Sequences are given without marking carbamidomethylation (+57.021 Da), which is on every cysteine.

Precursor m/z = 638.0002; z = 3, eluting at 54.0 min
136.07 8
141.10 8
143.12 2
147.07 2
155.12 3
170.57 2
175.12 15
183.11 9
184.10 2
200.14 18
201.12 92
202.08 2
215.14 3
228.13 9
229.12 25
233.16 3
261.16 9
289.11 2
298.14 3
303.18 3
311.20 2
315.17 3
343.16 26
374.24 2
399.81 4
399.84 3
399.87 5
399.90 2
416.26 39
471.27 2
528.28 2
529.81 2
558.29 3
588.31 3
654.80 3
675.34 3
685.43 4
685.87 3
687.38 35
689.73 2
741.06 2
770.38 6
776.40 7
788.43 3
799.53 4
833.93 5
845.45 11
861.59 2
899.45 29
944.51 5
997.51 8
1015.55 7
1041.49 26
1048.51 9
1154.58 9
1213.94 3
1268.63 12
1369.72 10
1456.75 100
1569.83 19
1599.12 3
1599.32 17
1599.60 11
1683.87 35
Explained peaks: y1 = 175.12, int(LN-CO) = 200.14, a2 = 201.12, int(SN) = 202.08, int(LN) = 228.13, b2 = 229.12, int(SSN) = 289.11, y2 = 303.18, a3 = 315.17, b3 = 343.16, y3 = 416.26, int(SNIR) = 471.27, y9++ = 528.28, y5 = 588.31, y6 = 687.38, y15-NH3++ = 833.93, y8 = 899.45, y12 = 1369.72, y13 = 1456.75, y14 = 1569.83, y15 = 1683.87
Best hit: DLNISSNIRPDVGDLQR
Reliability: 0.99
Competing matches: none
Monoisotopic mass: 1910.9810 Da
Precursor error: -1.2 ppm
Bond coverage: 11 of 16
Source protein: Putative cytosolic purine 5-nucleotidase (A0A3Q0KP95)
Position in protein: 392-408
Measured neutral mass: 1910.979 Da

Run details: The sample material stems from Schistosoma mansoni. Sample details: material: esophageal fragment of adult worm; time: adult, 45 days after mouse infection. For digestion, trypsin was used. Measured on Q Exactive HF.